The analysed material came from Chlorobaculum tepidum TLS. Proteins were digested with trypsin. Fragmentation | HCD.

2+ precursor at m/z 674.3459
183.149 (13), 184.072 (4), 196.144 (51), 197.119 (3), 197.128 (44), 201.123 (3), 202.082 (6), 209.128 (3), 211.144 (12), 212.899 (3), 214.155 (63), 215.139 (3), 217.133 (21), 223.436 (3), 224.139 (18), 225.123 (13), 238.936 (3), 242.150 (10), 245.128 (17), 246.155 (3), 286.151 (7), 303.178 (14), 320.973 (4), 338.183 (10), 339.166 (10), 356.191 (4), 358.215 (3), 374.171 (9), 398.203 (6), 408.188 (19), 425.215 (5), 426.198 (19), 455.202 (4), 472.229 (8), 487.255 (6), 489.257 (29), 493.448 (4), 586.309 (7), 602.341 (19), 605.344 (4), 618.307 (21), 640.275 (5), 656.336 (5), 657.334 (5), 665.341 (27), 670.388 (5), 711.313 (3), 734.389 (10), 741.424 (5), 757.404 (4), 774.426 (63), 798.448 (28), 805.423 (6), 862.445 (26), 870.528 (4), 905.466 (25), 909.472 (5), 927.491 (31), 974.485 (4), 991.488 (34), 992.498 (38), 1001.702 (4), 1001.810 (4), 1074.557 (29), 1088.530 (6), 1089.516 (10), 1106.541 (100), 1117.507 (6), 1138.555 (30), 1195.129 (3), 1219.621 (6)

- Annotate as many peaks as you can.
  184.072,internal NS-H2O
202.082,internal NS
214.155,a_2+
224.139,b_2-H2O+
225.123,b_2-NH3+
242.150,b_2+
286.151,y_2-NH3+
303.178,y_2+
338.183,b_3-H2O+
339.166,b_3-NH3+
356.191,b_3+
425.215,b_4-H2O+
426.198,b_4-NH3+
472.229,y_3-NH3+
489.257,y_3+
602.341,y_4+
665.341,p-H2O++
757.404,y_6-NH3+
774.426,y_6+
905.466,y_7+
974.485,y_8-H2O+
992.498,y_8+
1088.530,y_9-H2O+
1089.516,y_9-NH3+
1106.541,y_9+
1219.621,y_10+

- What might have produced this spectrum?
  QINSMTALWQR
ID confidence: confident, 99%
Competing matches: none close